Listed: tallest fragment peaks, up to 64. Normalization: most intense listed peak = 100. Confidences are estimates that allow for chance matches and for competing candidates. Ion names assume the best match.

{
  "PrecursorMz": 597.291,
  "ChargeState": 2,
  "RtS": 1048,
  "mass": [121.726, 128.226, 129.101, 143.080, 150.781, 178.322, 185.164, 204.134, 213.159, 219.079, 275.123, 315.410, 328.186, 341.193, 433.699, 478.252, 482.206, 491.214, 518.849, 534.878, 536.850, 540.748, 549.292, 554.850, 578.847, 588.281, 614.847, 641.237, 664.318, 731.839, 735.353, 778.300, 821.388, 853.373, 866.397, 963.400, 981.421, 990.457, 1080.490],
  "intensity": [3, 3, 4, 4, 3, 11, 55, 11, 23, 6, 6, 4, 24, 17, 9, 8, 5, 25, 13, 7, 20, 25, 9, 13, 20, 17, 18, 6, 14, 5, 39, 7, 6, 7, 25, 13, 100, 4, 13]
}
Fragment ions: 204.134 = y2 +GK, 341.193 = y3 +H, 478.252 = y4 +H, 549.292 = y5 +A, 664.318 = y6 +D, 735.353 = y7 +A, 866.397 = y8 +M, 433.699 = y8 2+, 981.421 = y9 +D, 491.214 = y9 2+, 1080.490 = y10 +V, 540.748 = y10 2+, 213.159 = b2 +IV, 328.186 = b3 +D, 853.373 = b8, 990.457 = b9 +H, 129.101 = y1-H2O, 963.400 = y9-H2O, 482.206 = y9-H2O 2+, 185.164 = a2, 588.281 = prec-H2O 2+, 275.123 = int HH
Leading candidate: IVDMADAHHGK
ID confidence: 99%
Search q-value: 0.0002; Order not fixed by the main ion series: G10-K11

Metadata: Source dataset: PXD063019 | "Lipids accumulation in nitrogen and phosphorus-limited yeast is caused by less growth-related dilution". Species listed for the study: Yarrowia lipolytica and Rhodotorula toruloides. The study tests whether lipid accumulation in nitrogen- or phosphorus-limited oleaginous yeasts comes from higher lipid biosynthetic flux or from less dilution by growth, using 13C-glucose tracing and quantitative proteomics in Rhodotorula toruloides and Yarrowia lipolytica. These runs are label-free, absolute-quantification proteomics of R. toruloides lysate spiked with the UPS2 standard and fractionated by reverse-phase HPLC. Sample conditions: strain: IFO0880; material: cells; method: label-free data-dependent acquisition, Orbitrap Fusion Lumos. The proteins underwent trypsin digestion. Fragmentation | HCD.